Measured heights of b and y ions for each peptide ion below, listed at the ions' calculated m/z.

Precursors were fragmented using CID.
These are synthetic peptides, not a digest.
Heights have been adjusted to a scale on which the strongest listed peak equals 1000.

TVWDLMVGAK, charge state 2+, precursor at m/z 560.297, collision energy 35
201.123 156 = b2; 218.150 5 = y2; 253.144 1 = y5 2+; 275.171 27 = y3; 367.199 1 = y7 2+
374.240 21 = y4; 387.203 24 = b3; 460.239 198 = y8 2+; 502.230 17 = b4; 505.280 32 = y5
509.773 8 = y9 2+; 615.314 15 = b5; 618.364 29 = y6; 733.391 71 = y7; 746.354 19 = b6
845.423 27 = b7; 902.444 12 = b8; 919.471 1000 = y8; 973.481 17 = b9; 1018.539 1 = y9

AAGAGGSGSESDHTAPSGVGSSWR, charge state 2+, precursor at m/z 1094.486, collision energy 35
328.162 1 = b5; 361.198 7 = y2; 385.183 1 = b6; 448.230 10 = y3; 472.215 1 = b7
529.237 2 = b8; 535.262 15 = y4; 592.284 107 = y5; 593.242 9 = b14 2+; 616.269 2 = b9
621.305 4 = y12 2+; 628.761 1 = b15 2+; 677.287 6 = b16 2+; 678.818 1 = y13 2+; 691.352 24 = y6
722.334 3 = y14 2+; 745.311 15 = b10; 748.374 58 = y7; 749.314 4 = b18 2+; 827.359 1 = b20 2+
830.372 4 = y16 2+; 832.343 7 = b11; 835.406 32 = y8; 858.882 21 = y17 2+; 870.875 3 = b21 2+
902.398 39 = y18 2+; 914.391 42 = b22 2+; 930.909 51 = y19 2+; 932.458 1000 = y9; 947.370 76 = b12
959.420 80 = y20 2+; 994.938 38 = y21 2+; 1003.496 355 = y10; 1007.430 4 = b23 2+; 1023.449 137 = y22 2+
1058.968 31 = y23 2+; 1084.429 56 = b13; 1104.543 185 = y11; 1185.477 194 = b14; 1241.602 264 = y12
1256.514 531 = b15; 1353.567 14 = b16; 1356.629 53 = y13; 1440.599 20 = b17; 1443.661 115 = y14
1497.620 15 = b18; 1572.704 30 = y15; 1596.688 104 = b19; 1653.710 15 = b20; 1659.736 19 = y16
1716.757 29 = y17; 1740.742 11 = b21; 1803.789 8 = y18; 1827.774 7 = b22; 1860.811 6 = y19
1917.832 12 = y20; 1988.869 1 = y21

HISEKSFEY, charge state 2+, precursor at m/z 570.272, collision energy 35
182.081 21 = y1; 234.116 10 = b4 2+; 251.150 424 = b2; 298.164 2 = b5 2+; 311.124 20 = y2
337.163 1 = y5 2+; 338.182 19 = b3; 341.680 6 = b6 2+; 401.685 4 = y6 2+; 415.214 22 = b7 2+
445.201 1 = y7 2+; 458.192 20 = y3; 467.225 76 = b4; 479.735 279 = b8 2+; 501.743 2 = y8 2+
545.224 12 = y4; 595.320 79 = b5; 673.319 46 = y5; 682.352 19 = b6; 802.362 38 = y6
829.420 85 = b7; 889.394 1000 = y7; 958.463 44 = b8; 1002.478 156 = y8

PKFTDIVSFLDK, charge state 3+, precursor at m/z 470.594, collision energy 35
147.113 7 = y1; 187.115 12 = b3 2+; 188.116 2 = y3 2+; 226.155 13 = b2; 237.639 1 = b4 2+
262.140 34 = y2; 295.153 96 = b5 2+; 305.166 81 = y5 2+; 351.695 244 = b6 2+; 354.700 186 = y6 2+
373.223 9 = b3; 375.224 104 = y3; 401.229 256 = b7 2+; 411.242 28 = y7 2+; 444.745 41 = b8 2+
474.271 8 = b4; 518.279 18 = b9 2+; 519.279 4 = y9 2+; 522.292 171 = y4; 574.821 10 = b10 2+
589.298 92 = b5; 592.814 10 = y10 2+; 609.324 1000 = y5; 632.335 54 = b11 2+; 656.861 15 = y11 2+
702.382 218 = b6; 708.393 340 = y6; 801.451 71 = b7; 821.477 32 = y7; 888.483 11 = b8
936.504 9 = y8; 1035.551 3 = b9; 1037.551 1 = y9; 1184.620 1 = y10

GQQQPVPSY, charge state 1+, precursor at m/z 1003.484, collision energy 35
314.146 10 = b3; 366.166 216 = y3; 442.204 48 = b4; 465.234 11 = y4; 539.257 12 = b5
562.287 355 = y5; 638.326 1000 = b6; 690.346 49 = y6; 735.378 19 = b7; 818.404 60 = y7
822.410 152 = b8; 946.463 1 = y8

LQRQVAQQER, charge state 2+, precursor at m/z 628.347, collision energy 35
175.119 17 = y1; 242.150 23 = b2; 304.162 117 = y2; 313.193 95 = b5 2+; 316.162 31 = y5 2+
398.251 211 = b3; 412.741 26 = b7 2+; 432.220 272 = y3; 507.776 230 = y8 2+; 526.310 173 = b4
541.291 175 = b9 2+; 560.279 245 = y4; 571.805 427 = y9 2+; 696.415 304 = b6; 730.384 368 = y6
824.474 1000 = b7; 858.443 495 = y7; 952.532 352 = b8; 1014.544 23 = y8; 1081.575 882 = b9

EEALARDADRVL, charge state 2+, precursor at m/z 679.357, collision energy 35
231.170 19 = y2; 259.092 17 = b2; 330.130 32 = b3; 387.271 543 = y3; 393.193 5 = b7 2+
422.735 19 = y7 2+; 443.214 20 = b4; 458.254 43 = y8 2+; 486.225 20 = b9 2+; 502.298 33 = y4
514.251 51 = b5; 550.315 1000 = y10 2+; 564.276 406 = b10 2+; 573.336 657 = y5; 613.810 415 = b11 2+
614.836 739 = y11 2+; 670.352 760 = b6; 688.362 156 = y6; 785.379 522 = b7; 844.464 8 = y7
856.416 48 = b8; 915.501 15 = y8; 971.443 685 = b9; 1028.585 4 = y9; 1099.622 5 = y10
1127.544 2 = b10; 1226.612 3 = b11; 1228.664 5 = y11

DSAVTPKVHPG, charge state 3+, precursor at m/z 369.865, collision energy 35
173.092 58 = y2; 203.066 116 = b2; 205.113 3 = y4 2+; 269.161 9 = y5 2+; 274.103 17 = b3
310.151 9 = y3; 317.687 33 = y6 2+; 368.211 1 = y7 2+; 373.172 2 = b4; 409.219 30 = y4
417.745 481 = y8 2+; 453.264 1000 = y9 2+; 468.251 59 = b9 2+; 474.219 90 = b5; 496.780 53 = y10 2+
537.314 8 = y5; 571.272 1 = b6; 634.367 10 = y6; 735.415 2 = y7; 798.436 1 = b8
834.483 1 = y8

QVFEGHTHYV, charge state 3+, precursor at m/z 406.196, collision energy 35
118.086 2 = y1; 228.134 7 = b2; 260.132 1 = y4 2+; 281.150 10 = y2; 328.661 5 = y5 2+
349.666 16 = b6 2+; 357.172 111 = y6 2+; 375.203 6 = b3; 400.190 1000 = b7 2+; 421.693 80 = y7 2+
468.720 6 = b8 2+; 495.227 109 = y8 2+; 504.245 4 = b4; 519.256 5 = y4; 544.762 6 = y9 2+
550.251 14 = b9 2+; 561.267 1 = b5; 656.315 1 = y5; 698.326 2 = b6; 713.337 9 = y6
799.373 1 = b7